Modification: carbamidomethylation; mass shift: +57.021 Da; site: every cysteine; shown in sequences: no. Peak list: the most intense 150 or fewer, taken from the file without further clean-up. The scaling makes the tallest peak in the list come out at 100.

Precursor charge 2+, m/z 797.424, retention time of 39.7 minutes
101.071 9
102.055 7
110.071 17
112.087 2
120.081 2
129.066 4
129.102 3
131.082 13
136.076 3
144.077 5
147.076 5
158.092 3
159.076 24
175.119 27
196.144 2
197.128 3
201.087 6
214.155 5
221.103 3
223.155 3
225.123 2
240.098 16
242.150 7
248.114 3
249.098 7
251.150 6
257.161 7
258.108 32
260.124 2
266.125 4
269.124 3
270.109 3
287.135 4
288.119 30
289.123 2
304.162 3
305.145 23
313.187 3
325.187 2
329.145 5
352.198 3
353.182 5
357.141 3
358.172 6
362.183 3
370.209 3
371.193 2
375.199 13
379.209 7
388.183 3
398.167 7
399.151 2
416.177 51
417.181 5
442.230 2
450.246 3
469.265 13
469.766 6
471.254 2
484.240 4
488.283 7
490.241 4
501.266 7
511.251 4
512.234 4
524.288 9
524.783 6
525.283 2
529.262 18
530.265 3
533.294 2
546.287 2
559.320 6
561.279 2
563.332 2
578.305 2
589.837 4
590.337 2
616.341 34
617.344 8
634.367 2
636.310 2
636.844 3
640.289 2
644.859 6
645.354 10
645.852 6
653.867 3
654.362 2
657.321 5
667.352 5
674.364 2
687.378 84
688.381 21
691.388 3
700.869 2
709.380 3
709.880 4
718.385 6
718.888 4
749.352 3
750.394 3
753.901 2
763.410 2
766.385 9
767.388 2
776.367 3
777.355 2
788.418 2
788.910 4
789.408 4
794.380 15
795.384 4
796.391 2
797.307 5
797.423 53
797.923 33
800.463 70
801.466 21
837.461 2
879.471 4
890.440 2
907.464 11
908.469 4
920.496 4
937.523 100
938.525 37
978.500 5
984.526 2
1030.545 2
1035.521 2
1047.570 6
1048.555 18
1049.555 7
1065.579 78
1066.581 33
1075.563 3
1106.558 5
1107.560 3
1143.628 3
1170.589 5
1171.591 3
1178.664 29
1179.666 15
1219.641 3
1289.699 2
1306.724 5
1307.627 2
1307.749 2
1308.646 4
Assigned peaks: 101.07 = imm(Q); 102.06 = imm(E); 110.07 = imm(H); 112.09 = imm(R-NH3); 129.07 = internal-AG; 131.08 = a2; 158.09 = y1-NH3; 159.08 = b2; 175.12 = y1; 201.09 = internal-AE; 214.16 = internal-QI-CO; 223.16 = internal-HL-CO; 240.10 = internal-EQ-H2O; 242.15 = internal-QI; 251.15 = internal-HL; 258.11 = internal-EQ; 260.12 = a3; 266.13 = internal-QH; 270.11 = b3-H2O; 287.14 = y2-NH3; 288.12 = b3; 289.12 = b3+i; 304.16 = y2; 313.19 = internal-LAGA; 329.15 = internal-AEQ; 353.18 = internal-EQI-H2O; 358.17 = y3-NH3; 370.21 = internal-QIQ; 371.19 = internal-EQI; 375.20 = y3; 379.21 = internal-IQH; 388.18 = a4; 398.17 = b4-H2O; 399.15 = b4-NH3; 416.18 = b4; 417.18 = b4+i; 442.23 = internal-AEQI; 450.25 = internal-QHLA; 469.27 = y9(2+); 469.77 = y9(2+)+i; 471.25 = y4-NH3; 488.28 = y4; 501.27 = a5; 511.25 = b5-H2O; 512.23 = b5-NH3; 524.29 = y10-H2O(2+); 524.78 = y10-NH3(2+); 525.28 = y10-NH3(2+)+i; 529.26 = b5; 530.27 = b5+i; 533.29 = y10(2+); 559.32 = y5; 589.84 = y11(2+); 590.34 = y11(2+)+i; 616.34 = y6; 617.34 = y6+i; 636.84 = b13-H2O(2+); 640.29 = b6-NH3; 644.86 = y12-H2O(2+); 645.35 = y12-NH3(2+); 645.85 = y12-NH3(2+)+i; 653.87 = y12(2+); 654.36 = y12(2+)+i; 657.32 = b6; 687.38 = y7; 688.38 = y7+i; 709.38 = y13-H2O(2+); 709.88 = y13-NH3(2+); 718.39 = y13(2+); 718.89 = y13(2+)+i; 753.90 = y14(2+); 766.39 = a7; 767.39 = a7+i; 776.37 = b7-H2O; 777.36 = b7-NH3; 788.42 = parent-H2O(2+); 788.91 = parent-NH3(2+); 789.41 = parent-NH3(2+)+i; 794.38 = b7; 795.38 = b7+i; 796.39 = b7+2i; 797.42 = parent(2+); 797.92 = parent(2+)+i; 800.46 = y8; 801.47 = y8+i; 879.47 = a8; 890.44 = b8-NH3; 907.46 = b8; 908.47 = b8+i; 920.50 = y9-NH3; 937.52 = y9; 938.53 = y9+i; 978.50 = b9; 1035.52 = b10; 1047.57 = y10-H2O; 1048.56 = y10-NH3; 1049.56 = y10-NH3+i; 1065.58 = y10; 1066.58 = y10+i; 1106.56 = b11; 1107.56 = b11+i; 1178.66 = y11; 1179.67 = y11+i; 1219.64 = b12; 1289.70 = y12-NH3; 1306.72 = y12
Peptide call: SAEQIQHLAGAIAER
Confidence: high
Modifications: none
Chemical formula: C67H112N22O23
Monoisotopic mass: 1592.8271 Da
Organism: Homo sapiens

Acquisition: Sample organism: Homo sapiens. Conditions of this sample: clinical group: histologically normal; time: adult; material: lung; extract: basic reversed-phase peptide fractionation; method: basic reversed-phase fractionation, LTQ Orbitrap Velos; fraction: 12. Method used for fragmentation: HCD.